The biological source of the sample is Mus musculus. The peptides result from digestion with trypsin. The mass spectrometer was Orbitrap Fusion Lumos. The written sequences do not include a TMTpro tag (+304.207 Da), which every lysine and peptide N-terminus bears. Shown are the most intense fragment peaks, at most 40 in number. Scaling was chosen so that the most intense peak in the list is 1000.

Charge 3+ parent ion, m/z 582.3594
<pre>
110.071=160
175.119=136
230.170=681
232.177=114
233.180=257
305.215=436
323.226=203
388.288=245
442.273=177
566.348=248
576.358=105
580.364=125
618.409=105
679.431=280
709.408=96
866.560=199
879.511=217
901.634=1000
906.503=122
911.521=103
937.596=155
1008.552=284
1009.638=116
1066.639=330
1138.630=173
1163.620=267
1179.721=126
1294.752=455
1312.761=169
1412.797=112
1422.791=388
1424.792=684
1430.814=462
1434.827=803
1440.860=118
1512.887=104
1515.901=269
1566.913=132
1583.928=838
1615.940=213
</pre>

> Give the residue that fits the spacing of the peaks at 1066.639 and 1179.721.
The gap comes to 113.082. The residue that fits is leucine or isoleucine (L/I), residue mass 113.084.

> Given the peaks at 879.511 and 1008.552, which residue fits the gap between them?
The gap is 129.041, which matches glutamate (E), residue mass 129.043.

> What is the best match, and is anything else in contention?
1. KEAELDK (prob. 0.99)

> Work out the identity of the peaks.
y(2)+: 566.348
y(3)+: 679.431
y(5)+: 879.511
y(6)+: 1008.552
b(2)+: 866.560
b(3)+: 937.596
b(4)+: 1066.639
b(5)+: 1179.721
b(6)+: 1294.752
precursor-H2O+++: 576.358
cleaved tag: 305.215